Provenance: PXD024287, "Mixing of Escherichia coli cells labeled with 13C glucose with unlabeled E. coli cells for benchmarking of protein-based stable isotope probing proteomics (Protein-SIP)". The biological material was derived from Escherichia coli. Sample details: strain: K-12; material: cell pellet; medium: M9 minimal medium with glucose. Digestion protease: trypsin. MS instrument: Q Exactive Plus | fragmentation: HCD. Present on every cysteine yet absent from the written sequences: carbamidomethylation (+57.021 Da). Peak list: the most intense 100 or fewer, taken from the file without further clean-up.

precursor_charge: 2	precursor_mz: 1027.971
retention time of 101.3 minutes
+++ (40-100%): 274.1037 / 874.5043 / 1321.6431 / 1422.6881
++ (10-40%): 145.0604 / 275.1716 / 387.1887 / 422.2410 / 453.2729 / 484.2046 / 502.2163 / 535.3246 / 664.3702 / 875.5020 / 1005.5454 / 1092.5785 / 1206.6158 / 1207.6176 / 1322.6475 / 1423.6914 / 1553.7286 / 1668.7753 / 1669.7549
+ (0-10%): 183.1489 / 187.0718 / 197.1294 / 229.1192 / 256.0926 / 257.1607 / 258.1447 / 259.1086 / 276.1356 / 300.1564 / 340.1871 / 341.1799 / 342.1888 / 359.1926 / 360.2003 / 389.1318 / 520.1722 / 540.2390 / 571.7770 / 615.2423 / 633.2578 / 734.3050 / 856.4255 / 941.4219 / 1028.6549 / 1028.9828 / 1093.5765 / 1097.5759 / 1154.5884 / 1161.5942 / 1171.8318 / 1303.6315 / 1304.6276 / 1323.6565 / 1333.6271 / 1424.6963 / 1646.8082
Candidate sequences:
* SGEIDMTN[Deamidated]NSMPIELFQK, strong
* SGEIDMTNN[Deamidated]SMPIELFQK, very weak
Calculated monoisotopic mass: 2053.9336 Da | Explained intensity: 87% | Cleavages seen: 14 of 17 | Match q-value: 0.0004 | Source protein: Periplasmic oligopeptide-binding protein OppA (oppA, P23843) | Position in protein: 264-281 | Order not shown by the fragments: S1-G2, P12-I13, Q17-K18
Fragment matches, assuming the first:
874.5043,y7
274.1037,b3
1321.6431,y11
1422.6881,y12
422.2410,y3
1322.6475,y11 iso1
875.5020,y7 iso1
1423.6914,y12 iso1
535.3246,y4
664.3702,y5
502.2163,b5
1668.7753,y14
275.1716,y2
1206.6158,y10
145.0604,b2
387.1887,b4
1207.6176,y10 iso1
484.2046,b5-H2O
453.2729,PIEL internal
1092.5785,y9
1553.7286,y13
1005.5454,y8
1323.6565,y11 iso2
633.2578,b6
1304.6276,y11-NH3
615.2423,b6-H2O
1093.5765,y9 iso1
340.1871,PIE internal
256.0926,b3-H2O
257.1607,y2-H2O
734.3050,b7
1424.6963,y12 iso2
276.1356,FQ internal
1303.6315,y11-H2O
300.1564,GEI internal
187.0718,GE internal
258.1447,y2-NH3
359.1926,a4
229.1192,ID internal